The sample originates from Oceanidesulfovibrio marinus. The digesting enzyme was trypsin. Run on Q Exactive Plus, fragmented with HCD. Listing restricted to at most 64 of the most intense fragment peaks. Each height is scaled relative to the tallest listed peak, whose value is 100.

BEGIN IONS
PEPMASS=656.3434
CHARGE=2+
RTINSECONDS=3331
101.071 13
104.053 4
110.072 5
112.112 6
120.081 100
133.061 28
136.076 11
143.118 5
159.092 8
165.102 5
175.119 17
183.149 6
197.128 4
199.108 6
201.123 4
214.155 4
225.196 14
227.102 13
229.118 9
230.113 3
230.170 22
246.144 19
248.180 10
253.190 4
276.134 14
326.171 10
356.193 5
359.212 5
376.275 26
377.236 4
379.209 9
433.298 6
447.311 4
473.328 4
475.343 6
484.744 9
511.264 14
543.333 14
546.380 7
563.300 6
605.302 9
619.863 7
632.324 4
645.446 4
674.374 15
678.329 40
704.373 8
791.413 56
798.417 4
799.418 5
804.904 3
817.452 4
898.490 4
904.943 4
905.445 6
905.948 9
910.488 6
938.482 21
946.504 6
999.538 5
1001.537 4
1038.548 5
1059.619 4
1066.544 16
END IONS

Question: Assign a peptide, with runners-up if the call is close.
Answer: [TMT6plex]-FADDLFQLN (99%)

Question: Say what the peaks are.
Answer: 133.061 (y1), 246.144 (y2), 377.236 (b1), 563.300 (b3), 678.329 (b4), 791.413 (b5), 938.482 (b6), 1066.544 (b7), 229.118 (y2-NH3), 356.193 (y3-H2O), 910.488 (a6), 1038.548 (a7), 276.134 (FQ internal), 101.071 (imm. Q), 120.081 (imm. F), 230.170 (tag ion)